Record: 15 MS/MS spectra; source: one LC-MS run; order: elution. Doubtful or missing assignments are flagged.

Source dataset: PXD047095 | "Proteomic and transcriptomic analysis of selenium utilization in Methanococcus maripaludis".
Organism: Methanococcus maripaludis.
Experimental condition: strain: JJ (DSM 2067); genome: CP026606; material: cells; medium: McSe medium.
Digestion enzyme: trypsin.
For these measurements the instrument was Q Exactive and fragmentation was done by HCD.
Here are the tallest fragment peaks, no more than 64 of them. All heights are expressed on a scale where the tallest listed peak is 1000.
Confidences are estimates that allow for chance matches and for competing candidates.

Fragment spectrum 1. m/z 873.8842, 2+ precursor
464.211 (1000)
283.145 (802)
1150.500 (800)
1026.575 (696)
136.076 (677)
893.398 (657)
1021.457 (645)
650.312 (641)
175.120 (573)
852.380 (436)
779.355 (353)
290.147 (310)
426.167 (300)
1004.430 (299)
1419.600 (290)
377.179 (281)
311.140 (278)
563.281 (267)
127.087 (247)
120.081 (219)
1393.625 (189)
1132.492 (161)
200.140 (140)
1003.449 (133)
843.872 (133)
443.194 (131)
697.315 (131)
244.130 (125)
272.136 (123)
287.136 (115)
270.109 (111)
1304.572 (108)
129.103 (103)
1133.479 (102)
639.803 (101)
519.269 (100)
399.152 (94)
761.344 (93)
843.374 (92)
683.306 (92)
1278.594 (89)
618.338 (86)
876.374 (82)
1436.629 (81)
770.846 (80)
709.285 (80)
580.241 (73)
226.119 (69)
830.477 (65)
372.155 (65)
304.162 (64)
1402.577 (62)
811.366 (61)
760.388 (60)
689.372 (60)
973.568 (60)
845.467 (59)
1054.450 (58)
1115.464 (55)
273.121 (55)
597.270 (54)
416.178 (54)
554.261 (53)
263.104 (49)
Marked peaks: nothing assigned
Best hit: unassigned

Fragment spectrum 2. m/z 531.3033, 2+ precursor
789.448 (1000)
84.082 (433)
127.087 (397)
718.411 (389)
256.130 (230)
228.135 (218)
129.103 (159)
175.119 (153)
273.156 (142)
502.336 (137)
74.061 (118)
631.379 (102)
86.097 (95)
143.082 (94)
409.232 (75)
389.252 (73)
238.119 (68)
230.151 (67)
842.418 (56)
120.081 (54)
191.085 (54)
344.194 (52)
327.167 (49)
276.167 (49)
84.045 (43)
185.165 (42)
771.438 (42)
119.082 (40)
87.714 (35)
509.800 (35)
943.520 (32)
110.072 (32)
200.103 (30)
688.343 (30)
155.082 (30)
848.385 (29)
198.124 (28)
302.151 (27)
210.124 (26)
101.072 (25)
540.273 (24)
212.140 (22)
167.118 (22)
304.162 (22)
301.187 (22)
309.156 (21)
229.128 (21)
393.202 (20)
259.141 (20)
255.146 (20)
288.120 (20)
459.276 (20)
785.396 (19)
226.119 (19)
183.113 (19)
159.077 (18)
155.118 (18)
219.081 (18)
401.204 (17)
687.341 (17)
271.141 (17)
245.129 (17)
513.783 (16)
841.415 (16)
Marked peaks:
175.119: y1+
276.167: y2+
389.252: y3+
502.336: y4+
631.379: y5+
718.411: y6+
789.448: y7+
273.156: b2+
344.194: b3+
259.141: y2-NH3+
771.438: y7-H2O+
943.520: y8-NH3+
255.146: b2-H2O+
256.130: b2-NH3+
327.167: b3-NH3+
74.061: a1+
159.077: int AS
288.120: int ASE
401.204: int ASEL
84.045: imm E-H2O
86.097: imm L/I
Best hit: TK(+43.01)ASELLTR
Reliability: strong
Formula: C44H80N14O16; Bond coverage: 7 of 8

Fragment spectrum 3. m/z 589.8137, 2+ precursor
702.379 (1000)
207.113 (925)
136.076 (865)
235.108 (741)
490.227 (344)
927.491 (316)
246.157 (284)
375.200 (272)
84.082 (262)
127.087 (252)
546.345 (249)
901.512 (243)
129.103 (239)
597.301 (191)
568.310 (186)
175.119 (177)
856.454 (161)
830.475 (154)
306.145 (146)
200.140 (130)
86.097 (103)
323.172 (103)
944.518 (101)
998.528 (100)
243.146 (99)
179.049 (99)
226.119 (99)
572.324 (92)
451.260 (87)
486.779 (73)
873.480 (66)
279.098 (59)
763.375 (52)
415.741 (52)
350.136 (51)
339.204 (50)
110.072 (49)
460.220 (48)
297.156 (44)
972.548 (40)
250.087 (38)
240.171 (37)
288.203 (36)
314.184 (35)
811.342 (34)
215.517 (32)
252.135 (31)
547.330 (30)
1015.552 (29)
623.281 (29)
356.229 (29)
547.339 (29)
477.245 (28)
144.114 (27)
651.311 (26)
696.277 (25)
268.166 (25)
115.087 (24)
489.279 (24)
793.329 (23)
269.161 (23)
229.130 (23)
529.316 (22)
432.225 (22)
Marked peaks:
175.119: y1+
246.157: y2+
375.200: y3+
490.227: y4+
702.379: y6+
873.480: y7+
944.518: y8+
1015.552: y9+
235.108: b2+
306.145: b3+
477.245: b4+
229.130: y2-NH3+
856.454: y7-NH3+
927.491: y8-NH3+
998.528: y9-NH3+
460.220: b4-NH3+
572.324: b5-H2O+
207.113: a2+
243.146: int AK(+43.01)
314.184: int AAK(+43.01)
356.229: int AK(+43.01)L
86.097: imm L/I
136.076: imm Y
Best hit: YAAK(+43.01)LVDEAR
Reliability: moderate
Alternatives: (+43.01)-YAAKLVDEAR (very weak)
The doubt is over which residue is modified.

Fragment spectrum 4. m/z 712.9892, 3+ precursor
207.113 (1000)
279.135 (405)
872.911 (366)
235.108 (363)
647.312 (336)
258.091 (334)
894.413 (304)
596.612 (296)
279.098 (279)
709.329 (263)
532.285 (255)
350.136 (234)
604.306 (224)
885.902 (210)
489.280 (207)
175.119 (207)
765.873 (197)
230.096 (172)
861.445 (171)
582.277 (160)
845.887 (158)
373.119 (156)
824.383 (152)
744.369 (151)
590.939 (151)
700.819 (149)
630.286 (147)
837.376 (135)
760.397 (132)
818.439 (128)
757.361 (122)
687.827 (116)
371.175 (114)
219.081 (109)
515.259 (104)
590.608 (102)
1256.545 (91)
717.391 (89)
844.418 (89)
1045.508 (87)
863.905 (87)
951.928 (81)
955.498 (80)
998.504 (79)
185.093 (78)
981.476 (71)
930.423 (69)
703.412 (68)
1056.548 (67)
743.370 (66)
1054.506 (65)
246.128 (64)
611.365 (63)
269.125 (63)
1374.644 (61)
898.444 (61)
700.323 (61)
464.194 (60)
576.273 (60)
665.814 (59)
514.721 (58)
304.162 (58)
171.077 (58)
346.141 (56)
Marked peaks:
175.119: y1+
304.162: y2+
532.285: y4+
647.312: y5+
760.397: y6+
861.445: y7+
998.504: y8+
665.814: y11++
709.329: y12++
765.873: y13++
845.887: y14++
894.413: y15++
596.612: y15+++
951.928: y16++
235.108: b2+
350.136: b3+
515.259: y4-NH3+
630.286: y5-NH3+
743.370: y6-NH3+
844.418: y7-NH3+
981.476: y8-NH3+
700.323: y12-H2O++
700.819: y12-NH3++
757.361: y13-NH3++
837.376: y14-NH3++
885.902: y15-NH3++
207.113: a2+
230.096: int PC(+57.02)-CO
258.091: int PC(+57.02)
279.098: int YD
371.175: int PC(+57.02)L
373.119: int DPC(+57.02)
Best hit: AYDPC(+57.02)LSC(+57.02)ATHTIDGK(+43.01)ER
Reliability: strong
Formula: C87H137N27O32S2; Bond coverage: 13 of 17

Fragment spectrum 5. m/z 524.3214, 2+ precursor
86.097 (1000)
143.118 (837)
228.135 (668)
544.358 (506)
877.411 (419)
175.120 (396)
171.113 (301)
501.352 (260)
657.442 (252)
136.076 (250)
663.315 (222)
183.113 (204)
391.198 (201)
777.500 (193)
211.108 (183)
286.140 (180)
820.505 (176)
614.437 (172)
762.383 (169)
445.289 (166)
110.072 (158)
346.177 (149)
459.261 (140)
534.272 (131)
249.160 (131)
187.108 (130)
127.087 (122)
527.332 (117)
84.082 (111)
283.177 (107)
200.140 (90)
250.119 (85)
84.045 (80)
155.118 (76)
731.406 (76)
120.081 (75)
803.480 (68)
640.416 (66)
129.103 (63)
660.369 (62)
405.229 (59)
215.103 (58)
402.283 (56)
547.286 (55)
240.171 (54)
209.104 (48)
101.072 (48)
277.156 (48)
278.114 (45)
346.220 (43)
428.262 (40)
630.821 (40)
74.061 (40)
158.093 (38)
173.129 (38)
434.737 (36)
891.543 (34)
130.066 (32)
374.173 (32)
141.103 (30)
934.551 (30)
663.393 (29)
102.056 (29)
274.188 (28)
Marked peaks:
175.120: y1+
346.220: y2+
445.289: y3+
544.358: y4+
657.442: y5+
820.505: y6+
934.551: y7+
228.135: b2+
391.198: b3+
158.093: y1-NH3+
428.262: y3-NH3+
527.332: y4-NH3+
640.416: y5-NH3+
803.480: y6-NH3+
459.261: y7-NH3++
211.108: b2-NH3+
374.173: b3-NH3+
200.140: a2+
249.160: int YI-CO
250.119: int NY-CO
277.156: int YI
278.114: int NY
86.097: imm L/I
136.076: imm Y
Best hit: LNYIVVK(+43.01)R
Reliability: strong
Formula: C48H82N14O12; Bond coverage: 7 of 7

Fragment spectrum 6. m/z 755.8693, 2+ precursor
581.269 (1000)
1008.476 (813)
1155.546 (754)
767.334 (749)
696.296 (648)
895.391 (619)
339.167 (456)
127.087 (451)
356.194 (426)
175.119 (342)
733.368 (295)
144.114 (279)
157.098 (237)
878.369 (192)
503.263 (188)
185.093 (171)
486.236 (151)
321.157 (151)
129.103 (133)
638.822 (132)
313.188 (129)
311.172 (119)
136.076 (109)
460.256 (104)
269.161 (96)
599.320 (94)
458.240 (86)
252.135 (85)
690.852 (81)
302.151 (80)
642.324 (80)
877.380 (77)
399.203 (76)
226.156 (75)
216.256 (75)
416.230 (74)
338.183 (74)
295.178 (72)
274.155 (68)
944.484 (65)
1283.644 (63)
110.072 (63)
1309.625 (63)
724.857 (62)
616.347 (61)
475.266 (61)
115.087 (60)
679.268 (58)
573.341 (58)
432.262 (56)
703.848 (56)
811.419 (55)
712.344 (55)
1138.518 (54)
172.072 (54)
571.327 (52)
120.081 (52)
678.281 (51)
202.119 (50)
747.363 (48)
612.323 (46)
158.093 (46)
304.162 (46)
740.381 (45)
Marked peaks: nothing assigned
Best hit: unassigned

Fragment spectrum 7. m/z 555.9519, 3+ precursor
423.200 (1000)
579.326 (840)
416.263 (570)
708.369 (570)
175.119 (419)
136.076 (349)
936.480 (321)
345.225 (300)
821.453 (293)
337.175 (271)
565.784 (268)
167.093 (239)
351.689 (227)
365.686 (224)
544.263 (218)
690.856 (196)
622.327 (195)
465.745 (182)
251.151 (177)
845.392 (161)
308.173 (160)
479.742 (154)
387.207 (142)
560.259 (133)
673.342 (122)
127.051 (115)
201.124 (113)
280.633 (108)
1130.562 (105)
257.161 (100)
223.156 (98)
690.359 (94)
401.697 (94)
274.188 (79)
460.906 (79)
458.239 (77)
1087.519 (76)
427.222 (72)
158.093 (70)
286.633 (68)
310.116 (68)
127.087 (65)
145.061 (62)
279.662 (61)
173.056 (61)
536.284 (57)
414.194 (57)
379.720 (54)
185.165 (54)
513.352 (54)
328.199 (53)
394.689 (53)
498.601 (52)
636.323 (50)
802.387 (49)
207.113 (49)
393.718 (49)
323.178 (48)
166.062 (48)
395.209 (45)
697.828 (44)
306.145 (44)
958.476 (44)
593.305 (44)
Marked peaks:
175.119: y1+
274.188: y2+
345.225: y3+
416.263: y4+
579.326: y5+
708.369: y6+
821.453: y7+
936.480: y8+
1130.562: y9+
565.784: y9++
622.327: y10++
690.856: y11++
460.906: y11+++
498.601: y12+++
173.056: b2+
423.200: b4+
536.284: b5+
365.686: b6++
845.392: b7+
958.476: b8+
479.742: b8++
1087.519: b9+
544.263: b9++
158.093: y1-NH3+
257.161: y2-NH3+
328.199: y3-NH3+
690.359: y6-H2O+
414.194: b7-H2O++
145.061: a2+
223.156: int IH-CO
251.151: int IH
306.145: int YAA
308.173: int LH(+57.02)
310.116: int H(+57.02)D
560.259: int HLH(+57.02)D
136.076: imm Y
Best hit: GDIHLH(+57.02)DLEYAAVR
Reliability: moderate
Alternatives: GDIHLHD(+57.02)LEYAAVR (very weak)
The doubt is over which residue is modified.

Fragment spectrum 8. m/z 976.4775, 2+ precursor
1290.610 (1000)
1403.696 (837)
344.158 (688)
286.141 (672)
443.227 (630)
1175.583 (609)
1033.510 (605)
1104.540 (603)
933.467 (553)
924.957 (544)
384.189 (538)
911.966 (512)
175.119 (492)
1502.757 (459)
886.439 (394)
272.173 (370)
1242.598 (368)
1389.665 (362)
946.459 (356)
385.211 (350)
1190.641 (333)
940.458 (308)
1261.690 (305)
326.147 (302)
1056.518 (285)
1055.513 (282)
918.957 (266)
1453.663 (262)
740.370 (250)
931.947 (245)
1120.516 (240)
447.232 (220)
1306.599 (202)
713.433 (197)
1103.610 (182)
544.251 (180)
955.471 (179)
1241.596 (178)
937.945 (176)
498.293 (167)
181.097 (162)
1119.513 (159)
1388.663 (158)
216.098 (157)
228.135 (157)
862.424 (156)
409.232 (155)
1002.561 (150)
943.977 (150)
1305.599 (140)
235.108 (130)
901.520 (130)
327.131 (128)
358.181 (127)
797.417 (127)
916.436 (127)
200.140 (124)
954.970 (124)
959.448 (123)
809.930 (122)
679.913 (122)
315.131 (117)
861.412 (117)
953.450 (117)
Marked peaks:
175.119: y1+
272.173: y2+
409.232: y3+
861.412: y7+
1119.513: y10+
1305.599: y11+
286.141: b3+
385.211: b4+
498.293: b5+
797.417: y7-CH4SO+
1055.513: y10-CH4SO+
1241.596: y11-CH4SO+
1388.663: y12-CH4SO+
1453.663: b13-NH3+
1056.518: y10-CH4SO+ 13C
1120.516: y10+ 13C
1242.598: y11-CH4SO+ 13C
1306.599: y11+ 13C
1389.665: y12-CH4SO+ 13C
Best hit: ADVVLFWGSNPM(+15.99)HAHPR via the M+2 peak
Reliability: moderate
Alternatives: ADVVLFWGSN(+0.98)PM(+15.99)HAHPR via the M+1 peak (very weak)
The 1 Da shift has two readings: isotope or deamidation.

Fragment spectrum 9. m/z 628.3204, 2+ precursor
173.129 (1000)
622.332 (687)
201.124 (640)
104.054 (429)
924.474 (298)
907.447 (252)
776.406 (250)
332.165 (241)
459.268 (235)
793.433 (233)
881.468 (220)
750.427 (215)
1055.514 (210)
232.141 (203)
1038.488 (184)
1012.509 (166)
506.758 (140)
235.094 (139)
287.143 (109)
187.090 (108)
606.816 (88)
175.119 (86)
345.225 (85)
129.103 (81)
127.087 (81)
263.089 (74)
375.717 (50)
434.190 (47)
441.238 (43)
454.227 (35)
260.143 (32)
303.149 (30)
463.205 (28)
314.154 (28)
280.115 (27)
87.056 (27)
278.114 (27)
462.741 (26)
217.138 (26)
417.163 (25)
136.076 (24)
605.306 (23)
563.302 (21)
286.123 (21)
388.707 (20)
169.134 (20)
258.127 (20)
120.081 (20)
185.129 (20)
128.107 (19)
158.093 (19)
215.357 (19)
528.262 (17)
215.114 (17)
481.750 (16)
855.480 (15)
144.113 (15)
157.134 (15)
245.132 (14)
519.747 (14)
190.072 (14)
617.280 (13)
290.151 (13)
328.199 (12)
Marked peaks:
175.119: y1+
232.141: y2+
345.225: y3+
459.268: y4+
622.332: y5+
793.433: y6+
924.474: y7+
462.741: y7++
1055.514: y8+
528.262: y8++
201.124: b2+
332.165: b3+
463.205: b4+
158.093: y1-NH3+
215.114: y2-NH3+
328.199: y3-NH3+
605.306: y5-NH3+
776.406: y6-NH3+
388.707: y6-NH3++
907.447: y7-NH3+
454.227: y7-NH3++
1038.488: y8-NH3+
519.747: y8-NH3++
314.154: b3-H2O+
617.280: b5-NH3+
173.129: a2+
217.138: int LM-CO
235.094: int MM-CO
245.132: int LM
263.089: int MM
278.114: int YN
303.149: int MK(+43.01)
434.190: int MMK(+43.01)
87.056: imm N
104.054: imm M
136.076: imm Y
Best hit: SLMMK(+43.01)YNIGR
Reliability: strong
Formula: C53H90N16O15S2; Bond coverage: 8 of 9

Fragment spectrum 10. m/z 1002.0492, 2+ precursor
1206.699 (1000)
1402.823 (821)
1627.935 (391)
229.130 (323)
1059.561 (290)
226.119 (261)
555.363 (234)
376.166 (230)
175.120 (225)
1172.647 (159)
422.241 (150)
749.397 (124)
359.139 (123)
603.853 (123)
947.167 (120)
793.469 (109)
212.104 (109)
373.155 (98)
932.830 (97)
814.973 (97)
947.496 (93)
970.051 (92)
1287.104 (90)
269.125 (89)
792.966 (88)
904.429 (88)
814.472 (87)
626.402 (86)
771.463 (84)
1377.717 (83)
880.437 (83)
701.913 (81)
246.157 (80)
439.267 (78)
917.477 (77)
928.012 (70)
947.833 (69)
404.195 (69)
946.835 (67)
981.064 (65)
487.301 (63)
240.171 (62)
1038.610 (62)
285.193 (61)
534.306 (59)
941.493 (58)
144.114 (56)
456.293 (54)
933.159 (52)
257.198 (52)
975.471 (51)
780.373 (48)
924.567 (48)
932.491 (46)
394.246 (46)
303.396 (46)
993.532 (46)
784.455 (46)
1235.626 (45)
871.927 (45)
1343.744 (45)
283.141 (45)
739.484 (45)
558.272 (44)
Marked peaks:
175.120: y1+
246.157: y2+
555.363: y5+
626.402: y6+
739.484: y7+
924.567: y9+
1038.610: y10+
1206.699: y12+
603.853: y12++
1402.823: y14+
701.913: y14++
1627.935: y16+
814.472: y16++
229.130: b2+
376.166: b3+
212.104: b2-NH3+
359.139: b3-NH3+
780.373: b7-NH3+
970.051: precursor-CH4SO++
993.532: precursor-NH3++
226.119: int PQ
283.141: int PAN
373.155: int M(+15.99)PQ
422.241: int PQPV
814.973: y16++ 13C
Best hit: GK(+43.01)M(+15.99)PQPVPANANLAPLVAR
Reliability: weak
Alternatives: (+43.01)-GKM(+15.99)PQPVPANANLAPLVAR (very weak)
The doubt is over which residue is modified.

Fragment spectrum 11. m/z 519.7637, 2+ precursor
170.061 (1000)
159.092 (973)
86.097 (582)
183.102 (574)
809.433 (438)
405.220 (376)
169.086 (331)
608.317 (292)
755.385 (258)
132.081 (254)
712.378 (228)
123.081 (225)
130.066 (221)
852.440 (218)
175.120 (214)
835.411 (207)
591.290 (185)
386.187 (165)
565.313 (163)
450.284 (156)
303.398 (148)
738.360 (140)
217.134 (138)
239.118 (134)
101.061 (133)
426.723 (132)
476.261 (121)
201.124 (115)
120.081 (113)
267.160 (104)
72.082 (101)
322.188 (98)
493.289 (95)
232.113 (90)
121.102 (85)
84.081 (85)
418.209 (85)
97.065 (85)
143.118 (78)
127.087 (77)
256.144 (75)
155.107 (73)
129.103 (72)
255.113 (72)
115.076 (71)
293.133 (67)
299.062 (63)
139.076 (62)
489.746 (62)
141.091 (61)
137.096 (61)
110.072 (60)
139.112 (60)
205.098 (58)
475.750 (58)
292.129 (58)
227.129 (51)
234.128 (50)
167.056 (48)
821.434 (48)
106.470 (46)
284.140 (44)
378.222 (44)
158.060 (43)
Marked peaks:
175.120: y1+
322.188: y2+
493.289: y3+
608.317: y4+
755.385: y5+
852.440: y6+
426.723: y6++
284.140: b2+
476.261: y3-NH3+
591.290: y4-NH3+
738.360: y5-NH3+
835.411: y6-NH3+
418.209: y6-NH3++
256.144: a2+
120.081: imm F
159.092: imm W
Best hit: WPFDK(+43.01)FR
Reliability: strong
Formula: C51H67N13O11; Bond coverage: 6 of 6

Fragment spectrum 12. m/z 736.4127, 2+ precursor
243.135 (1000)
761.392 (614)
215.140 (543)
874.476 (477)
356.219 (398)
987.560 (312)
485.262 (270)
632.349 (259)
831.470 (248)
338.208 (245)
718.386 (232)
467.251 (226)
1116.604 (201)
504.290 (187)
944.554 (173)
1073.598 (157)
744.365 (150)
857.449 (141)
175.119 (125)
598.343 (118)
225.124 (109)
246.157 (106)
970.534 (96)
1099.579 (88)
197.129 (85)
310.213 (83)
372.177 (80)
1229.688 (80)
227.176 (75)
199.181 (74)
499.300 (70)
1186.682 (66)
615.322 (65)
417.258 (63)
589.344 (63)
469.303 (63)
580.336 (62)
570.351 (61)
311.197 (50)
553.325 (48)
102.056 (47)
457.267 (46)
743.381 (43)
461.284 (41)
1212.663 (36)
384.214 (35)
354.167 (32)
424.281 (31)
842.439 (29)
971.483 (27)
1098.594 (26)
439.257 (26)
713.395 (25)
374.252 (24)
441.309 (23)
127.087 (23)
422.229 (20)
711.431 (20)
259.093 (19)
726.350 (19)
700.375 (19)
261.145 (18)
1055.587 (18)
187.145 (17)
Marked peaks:
175.119: y1+
246.157: y2+
417.258: y3+
504.290: y4+
632.349: y5+
761.392: y6+
874.476: y7+
987.560: y8+
1116.604: y9+
1229.688: y10+
243.135: b2+
356.219: b3+
485.262: b4+
598.343: b5+
711.431: b6+
615.322: y5-NH3+
743.381: y6-H2O+
744.365: y6-NH3+
857.449: y7-NH3+
970.534: y8-NH3+
1098.594: y9-H2O+
1099.579: y9-NH3+
1212.663: y10-NH3+
225.124: b2-H2O+
338.208: b3-H2O+
467.251: b4-H2O+
580.336: b5-H2O+
102.056: a1+
215.140: a2+
457.267: a4+
570.351: a5+
199.181: int LL-CO
227.176: int LL
469.303: int LLEL
Best hit: ELLELIEQSK(+43.01)AR
Reliability: strong
Formula: C63H110N18O22; Bond coverage: 10 of 11

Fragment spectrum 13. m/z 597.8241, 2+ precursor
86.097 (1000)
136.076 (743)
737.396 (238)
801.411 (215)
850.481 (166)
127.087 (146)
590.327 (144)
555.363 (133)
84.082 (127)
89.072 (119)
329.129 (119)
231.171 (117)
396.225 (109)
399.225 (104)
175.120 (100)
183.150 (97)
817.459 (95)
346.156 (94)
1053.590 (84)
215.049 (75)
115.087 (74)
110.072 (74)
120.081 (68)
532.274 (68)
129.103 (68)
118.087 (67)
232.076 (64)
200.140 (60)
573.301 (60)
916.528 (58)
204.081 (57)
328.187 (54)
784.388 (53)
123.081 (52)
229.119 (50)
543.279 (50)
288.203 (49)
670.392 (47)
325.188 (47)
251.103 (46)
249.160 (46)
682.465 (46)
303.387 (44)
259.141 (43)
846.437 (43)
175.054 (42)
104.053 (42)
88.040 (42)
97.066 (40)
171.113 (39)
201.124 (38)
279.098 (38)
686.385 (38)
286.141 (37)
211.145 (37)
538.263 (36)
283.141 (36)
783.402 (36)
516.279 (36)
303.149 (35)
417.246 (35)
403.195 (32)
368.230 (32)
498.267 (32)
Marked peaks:
118.087: y1+
231.171: y2+
259.141: b2+
403.195: b4+
516.279: b5+
573.301: b6+
686.385: b7+
801.411: b8+
498.267: b5-H2O+
783.402: b8-H2O+
784.388: b8-NH3+
171.113: int LG
201.124: int SL
229.119: int ID
251.103: int DY-CO
279.098: int DY
286.141: int GID
399.225: int LGID
86.097: imm L/I
88.040: imm D
136.076: imm Y
Best hit: SK(+43.01)GSLGIDYIV
Reliability: weak
Alternatives: (+43.01)-SKGSLGIDYIV (very weak)
The doubt is over which residue is modified.

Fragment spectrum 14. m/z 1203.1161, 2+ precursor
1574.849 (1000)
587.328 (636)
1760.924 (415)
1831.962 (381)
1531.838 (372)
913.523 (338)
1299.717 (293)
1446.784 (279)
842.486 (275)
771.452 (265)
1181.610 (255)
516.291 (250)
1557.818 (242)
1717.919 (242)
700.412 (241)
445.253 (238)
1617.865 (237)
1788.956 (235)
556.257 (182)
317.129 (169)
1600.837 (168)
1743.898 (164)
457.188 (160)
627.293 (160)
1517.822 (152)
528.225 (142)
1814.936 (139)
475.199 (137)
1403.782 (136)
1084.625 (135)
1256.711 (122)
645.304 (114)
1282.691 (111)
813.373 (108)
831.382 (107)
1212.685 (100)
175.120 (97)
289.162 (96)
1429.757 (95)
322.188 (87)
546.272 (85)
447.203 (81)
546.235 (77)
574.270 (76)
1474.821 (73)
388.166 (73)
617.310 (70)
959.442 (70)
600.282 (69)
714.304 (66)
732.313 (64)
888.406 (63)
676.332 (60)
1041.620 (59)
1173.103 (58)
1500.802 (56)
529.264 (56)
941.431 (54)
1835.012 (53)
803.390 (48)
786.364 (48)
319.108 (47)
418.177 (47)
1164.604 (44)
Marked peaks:
175.120: y1+
289.162: y2+
445.253: y4+
516.291: y5+
587.328: y6+
700.412: y7+
771.452: y8+
842.486: y9+
913.523: y10+
1084.625: y11+
1212.685: y12+
1299.717: y13+
1446.784: y14+
1517.822: y15+
1574.849: y16+
1760.924: y17+
1831.962: y18+
418.177: b4+
475.199: b5+
574.270: b6+
645.304: b7+
831.382: b8+
888.406: b9+
959.442: b10+
1282.691: y13-NH3+
1429.757: y14-NH3+
1500.802: y15-NH3+
1557.818: y16-NH3+
1743.898: y17-NH3+
1814.936: y18-NH3+
457.188: b5-H2O+
556.257: b6-H2O+
627.293: b7-H2O+
813.373: b8-H2O+
941.431: b10-H2O+
447.203: a5+
546.272: a6+
617.310: a7+
803.390: a8+
317.129: int C(+57.02)GV
319.108: int GTC(+57.02)
388.166: int C(+57.02)GVA
Best hit: VGTC(+57.02)GVAWGAFSQK(+43.01)AAAIAAGVNR
Reliability: strong
Formula: C104H165N33O31S; Bond coverage: 19 of 23

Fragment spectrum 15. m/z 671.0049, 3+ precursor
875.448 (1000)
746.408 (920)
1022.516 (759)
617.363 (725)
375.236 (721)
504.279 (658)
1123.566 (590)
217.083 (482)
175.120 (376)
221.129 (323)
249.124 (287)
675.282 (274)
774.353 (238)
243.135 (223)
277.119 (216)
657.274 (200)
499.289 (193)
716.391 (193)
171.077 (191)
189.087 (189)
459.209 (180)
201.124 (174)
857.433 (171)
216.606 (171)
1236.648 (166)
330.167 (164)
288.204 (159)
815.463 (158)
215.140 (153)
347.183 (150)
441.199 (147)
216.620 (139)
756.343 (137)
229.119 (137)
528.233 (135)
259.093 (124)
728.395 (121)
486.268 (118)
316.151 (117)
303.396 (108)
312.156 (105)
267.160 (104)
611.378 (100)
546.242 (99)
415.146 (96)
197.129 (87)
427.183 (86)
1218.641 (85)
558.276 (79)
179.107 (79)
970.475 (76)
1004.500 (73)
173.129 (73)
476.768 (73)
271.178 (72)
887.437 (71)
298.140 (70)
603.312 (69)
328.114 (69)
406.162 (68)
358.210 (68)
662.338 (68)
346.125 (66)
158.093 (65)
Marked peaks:
175.120: y1+
288.204: y2+
375.236: y3+
504.279: y4+
617.363: y5+
746.408: y6+
875.448: y7+
1022.516: y8+
1123.566: y9+
1236.648: y10+
217.083: b2+
330.167: b3+
459.209: b4+
546.242: b5+
675.282: b6+
774.353: b7+
887.437: b8+
158.093: y1-NH3+
271.178: y2-NH3+
358.210: y3-NH3+
486.268: y4-H2O+
728.395: y6-H2O+
857.433: y7-H2O+
1004.500: y8-H2O+
1218.641: y10-H2O+
312.156: b3-H2O+
441.199: b4-H2O+
528.233: b5-H2O+
657.274: b6-H2O+
756.343: b7-H2O+
970.475: b9-H2O+
189.087: a2+
173.129: int SI-CO
197.129: int LT-H2O
201.124: int SI
215.140: int LT
221.129: int TF-CO
229.119: int DL
243.135: int LE
249.124: int TF
259.093: int EE
277.119: int FE
298.140: int SEV-H2O
316.151: int SEV
328.114: int ESE-H2O
346.125: int ESE
406.162: int FEE
Best hit: TDLESEVLTFEELESIR via the M+1 peak
Reliability: very strong
Formula: C87H140N20O34; Bond coverage: 15 of 16